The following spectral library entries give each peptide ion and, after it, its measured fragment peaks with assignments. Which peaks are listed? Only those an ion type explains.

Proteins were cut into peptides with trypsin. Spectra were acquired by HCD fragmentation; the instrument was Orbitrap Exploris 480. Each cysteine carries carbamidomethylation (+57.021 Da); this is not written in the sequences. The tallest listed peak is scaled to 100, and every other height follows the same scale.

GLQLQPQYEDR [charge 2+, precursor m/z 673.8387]
m/z:143.12 I:19 id:a2
m/z:171.11 I:15 id:b2
m/z:175.12 I:12 id:y1
m/z:214.15 I:4 id:internal-LQ-CO
m/z:226.12 I:2 id:internal-QP
m/z:242.15 I:7 id:internal-LQ
m/z:271.18 I:2 id:a3
m/z:290.15 I:6 id:y2
m/z:299.17 I:36 id:b3
m/z:370.21 I:3 id:internal-QLQ
m/z:384.26 I:2 id:a4
m/z:404.18 I:3 id:y6++
m/z:412.25 I:9 id:b4
m/z:419.19 I:2 id:y3
m/z:459.21 I:2 id:y7-H2O++
m/z:518.22 I:1 id:internal-PQYE
m/z:522.30 I:2 id:b5-H2O
m/z:540.31 I:1 id:b5
m/z:565.22 I:1 id:y4-NH3
m/z:579.78 I:2 id:y9-H2O++
m/z:582.25 I:5 id:y4
m/z:633.25 I:1 id:internal-PQYED
m/z:693.28 I:1 id:y5-NH3
m/z:710.31 I:3 id:y5
m/z:789.35 I:1 id:y6-H2O
m/z:790.33 I:3 id:y6-NH3
m/z:807.36 I:100 id:y6
m/z:917.41 I:4 id:y7-H2O
m/z:918.40 I:10 id:y7-NH3
m/z:935.42 I:21 id:y7
m/z:1048.50 I:21 id:y8
m/z:1159.53 I:2 id:y9-NH3
m/z:1176.56 I:3 id:y9
How sure: very strong, 99%

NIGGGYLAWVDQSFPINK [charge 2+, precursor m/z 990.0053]
m/z:120.08 I:22 id:F immonium
m/z:129.10 I:19 id:y1-H2O
m/z:136.08 I:23 id:Y immonium
m/z:200.14 I:63 id:a2
m/z:228.13 I:34 id:b2
m/z:261.16 I:23 id:y2
m/z:325.19 I:16 id:internal-PIN
m/z:399.20 I:16 id:b5
m/z:471.29 I:100 id:y4
m/z:618.36 I:17 id:y5
m/z:729.36 I:19 id:b8-NH3
m/z:833.45 I:21 id:y7
m/z:948.48 I:36 id:y8
m/z:1047.54 I:47 id:y9
m/z:1233.63 I:53 id:y10
m/z:1304.66 I:50 id:y11
m/z:1417.74 I:15 id:y12
How sure: very strong, 99%

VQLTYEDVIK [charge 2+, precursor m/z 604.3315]
m/z:129.10 I:6 id:y1-H2O
m/z:130.09 I:6 id:y1-NH3
m/z:136.08 I:12 id:Y immonium
m/z:147.11 I:17 id:y1
m/z:197.13 I:5 id:internal-LT-H2O
m/z:200.14 I:9 id:a2
m/z:211.11 I:37 id:b2-NH3
m/z:214.15 I:7 id:internal-QL-CO
m/z:215.14 I:4 id:internal-LT
m/z:228.13 I:100 id:b2
m/z:237.12 I:5 id:internal-TY-CO
m/z:242.15 I:3 id:internal-QL
m/z:260.20 I:13 id:y2
m/z:265.12 I:6 id:internal-TY
m/z:293.11 I:4 id:internal-YE
m/z:341.22 I:8 id:b3
m/z:344.14 I:5 id:internal-EDV
m/z:359.26 I:11 id:y3
m/z:394.16 I:3 id:internal-TYE
m/z:408.14 I:13 id:internal-YED
m/z:434.23 I:3 id:y7++
m/z:474.29 I:15 id:y4
m/z:507.20 I:5 id:internal-YEDV
m/z:509.19 I:14 id:internal-TYED
m/z:545.79 I:21 id:y9-H2O++
m/z:766.40 I:28 id:y6
m/z:831.38 I:4 id:b7-H2O
m/z:867.44 I:63 id:y7
m/z:962.52 I:7 id:y8-H2O
m/z:980.53 I:98 id:y8
m/z:1091.56 I:20 id:y9-NH3
m/z:1108.59 I:5 id:y9
How sure: very strong, 99%

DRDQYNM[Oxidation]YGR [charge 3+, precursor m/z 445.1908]
m/z:112.09 I:7 id:R-NH3 immonium
m/z:136.08 I:100 id:Y immonium
m/z:175.12 I:52 id:y1
m/z:232.14 I:33 id:y2
m/z:387.16 I:21 id:b3
m/z:395.20 I:31 id:y3
m/z:478.24 I:13 id:y4-CH4SO
m/z:487.23 I:13 id:a4
m/z:497.21 I:10 id:b4-H2O
m/z:515.22 I:43 id:b4
m/z:542.24 I:12 id:y4
m/z:592.28 I:13 id:y5-CH4SO
m/z:650.29 I:9 id:a5
m/z:656.28 I:6 id:y5
m/z:678.28 I:17 id:b5
m/z:792.33 I:12 id:b6
How sure: very strong, 99%